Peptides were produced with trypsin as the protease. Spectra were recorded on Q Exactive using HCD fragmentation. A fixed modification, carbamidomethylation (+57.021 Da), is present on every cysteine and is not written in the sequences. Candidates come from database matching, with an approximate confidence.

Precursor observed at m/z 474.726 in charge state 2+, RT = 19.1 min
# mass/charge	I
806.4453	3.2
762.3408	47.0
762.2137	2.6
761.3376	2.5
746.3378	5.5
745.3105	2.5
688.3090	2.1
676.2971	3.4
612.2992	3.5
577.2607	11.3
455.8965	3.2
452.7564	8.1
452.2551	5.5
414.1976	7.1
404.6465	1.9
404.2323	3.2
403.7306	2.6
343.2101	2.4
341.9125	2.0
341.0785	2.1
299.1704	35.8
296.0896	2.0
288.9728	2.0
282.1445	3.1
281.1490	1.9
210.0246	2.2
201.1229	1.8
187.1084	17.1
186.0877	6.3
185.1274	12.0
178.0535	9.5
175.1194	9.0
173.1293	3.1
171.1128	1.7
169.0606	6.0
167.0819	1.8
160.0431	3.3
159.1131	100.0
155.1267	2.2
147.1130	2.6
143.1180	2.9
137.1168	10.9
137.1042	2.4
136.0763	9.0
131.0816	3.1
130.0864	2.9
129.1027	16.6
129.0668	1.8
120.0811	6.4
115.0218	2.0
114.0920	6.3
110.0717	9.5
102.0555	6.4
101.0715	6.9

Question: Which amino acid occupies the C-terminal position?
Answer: Arginine, i.e. R.

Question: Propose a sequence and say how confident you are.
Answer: SVGQYDNR(+10)
Conf.: 99%
Not ruled out: nothing close

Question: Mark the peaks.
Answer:
m/z 101.0715: imm Q
m/z 136.0763: imm Y
m/z 159.1131: a2
m/z 185.1274: y1
m/z 186.0877: int(GQ)
m/z 187.1084: b2
m/z 282.1445: y2-17
m/z 299.1704: y2
m/z 414.1976: y3
m/z 577.2607: y4
m/z 745.3105: y6-17
m/z 762.3408: y6

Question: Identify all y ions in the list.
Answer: y1, y2, y3, y4 and y6.